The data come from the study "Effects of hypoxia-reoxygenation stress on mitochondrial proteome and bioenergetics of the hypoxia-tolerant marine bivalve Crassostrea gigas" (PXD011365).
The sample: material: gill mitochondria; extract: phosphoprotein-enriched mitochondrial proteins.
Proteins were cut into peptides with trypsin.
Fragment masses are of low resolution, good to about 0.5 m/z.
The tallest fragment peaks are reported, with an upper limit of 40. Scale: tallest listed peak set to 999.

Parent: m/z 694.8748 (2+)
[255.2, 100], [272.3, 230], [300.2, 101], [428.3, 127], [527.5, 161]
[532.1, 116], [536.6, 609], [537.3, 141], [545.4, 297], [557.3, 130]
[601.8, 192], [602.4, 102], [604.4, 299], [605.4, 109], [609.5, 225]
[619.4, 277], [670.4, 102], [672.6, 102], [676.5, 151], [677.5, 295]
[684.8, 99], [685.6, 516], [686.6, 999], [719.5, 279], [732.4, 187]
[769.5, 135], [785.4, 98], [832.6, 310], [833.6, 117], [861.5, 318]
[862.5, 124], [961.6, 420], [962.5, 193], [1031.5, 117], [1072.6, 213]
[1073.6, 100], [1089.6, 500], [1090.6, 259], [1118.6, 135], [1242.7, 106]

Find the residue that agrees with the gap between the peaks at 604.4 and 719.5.
The observed gap, 115.1, agrees with the residue mass of aspartate (D), 115.0.

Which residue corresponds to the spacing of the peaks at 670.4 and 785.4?
A gap of 115.0 fits aspartate (D), residue mass 115.0.

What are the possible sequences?
- WLQELDSLKEK (confidence 99%)

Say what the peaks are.
mz,ion
604.4,y5
719.5,y6
832.6,y7
961.6,y8
1089.6,y9
545.4,y9++
300.2,b2
428.3,b3
557.3,b4
670.4,b5
785.4,b6
1242.7,b10
1072.6,y9-NH3
272.3,a2
685.6,precursor-H2O++
605.4,y5 13C
833.6,y7 13C
962.5,y8 13C
1073.6,y9-NH3 13C
1090.6,y9 13C

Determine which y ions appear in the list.
y5, y6, y7, y8 and y9.